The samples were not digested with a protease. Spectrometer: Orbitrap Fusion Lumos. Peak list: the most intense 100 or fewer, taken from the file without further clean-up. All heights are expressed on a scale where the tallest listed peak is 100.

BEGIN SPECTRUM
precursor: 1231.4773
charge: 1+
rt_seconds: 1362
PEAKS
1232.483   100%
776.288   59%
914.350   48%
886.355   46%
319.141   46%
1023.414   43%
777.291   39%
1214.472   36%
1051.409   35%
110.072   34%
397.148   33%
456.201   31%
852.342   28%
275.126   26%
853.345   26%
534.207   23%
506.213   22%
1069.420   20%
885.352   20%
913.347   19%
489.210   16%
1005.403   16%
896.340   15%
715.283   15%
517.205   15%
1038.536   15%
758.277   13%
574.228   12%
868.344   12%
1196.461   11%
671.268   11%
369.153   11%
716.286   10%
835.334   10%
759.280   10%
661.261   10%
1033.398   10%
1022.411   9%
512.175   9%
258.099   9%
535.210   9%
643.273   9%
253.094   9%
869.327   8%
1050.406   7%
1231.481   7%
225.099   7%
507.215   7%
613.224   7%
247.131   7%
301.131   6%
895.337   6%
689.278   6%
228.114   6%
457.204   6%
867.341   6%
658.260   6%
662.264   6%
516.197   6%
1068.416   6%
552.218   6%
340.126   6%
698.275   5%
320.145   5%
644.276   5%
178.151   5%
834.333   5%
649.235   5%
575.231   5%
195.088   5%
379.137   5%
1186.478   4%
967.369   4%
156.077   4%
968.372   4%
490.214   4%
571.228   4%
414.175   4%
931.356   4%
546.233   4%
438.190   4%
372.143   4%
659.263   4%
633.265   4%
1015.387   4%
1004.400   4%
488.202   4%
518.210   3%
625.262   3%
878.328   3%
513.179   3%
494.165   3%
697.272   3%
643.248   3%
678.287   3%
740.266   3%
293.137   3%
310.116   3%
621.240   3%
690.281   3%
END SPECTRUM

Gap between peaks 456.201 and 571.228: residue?
That is a gap of 115.027, so it matches aspartate (D) (residue mass 115.027).

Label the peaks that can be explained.
319.14: y2; 456.20: y3; 571.23: y4; 658.26: y5; 715.28: y6; 852.34: y7; 967.37: y8; 1068.42: y9; 517.21: b4; 574.23: b5; 661.26: b6; 776.29: b7; 913.35: b8; 1050.41: b9; 301.13: y2-H2O; 438.19: y3-H2O; 697.27: y6-H2O; 834.33: y7-H2O; 643.25: b6-H2O; 758.28: b7-H2O; 895.34: b8-H2O; 489.21: a4; 546.23: a5; 633.27: a6; 885.35: a8; 1022.41: a9; 1231.48: parent; 310.12: int. DHG; 340.13: int. SDH; 397.15: int. DHGS; 110.07: immonium H; 320.15: y2 M+1; 457.20: y3 M+1; 490.21: a4 M+1; 518.21: b4 M+1; 575.23: b5 M+1; 659.26: y5 M+1; 662.26: b6 M+1; 716.29: y6 M+1; 759.28: b7-H2O M+1; 777.29: b7 M+1; 853.35: y7 M+1; 968.37: y8 M+1

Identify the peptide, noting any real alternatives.
YTDHGSDHHY (0.99)

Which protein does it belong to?
RNA-binding protein 7 (RBM7, Q9Y580), residues 219 to 228.

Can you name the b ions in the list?
b4, b5, b6, b7, b8 and b9.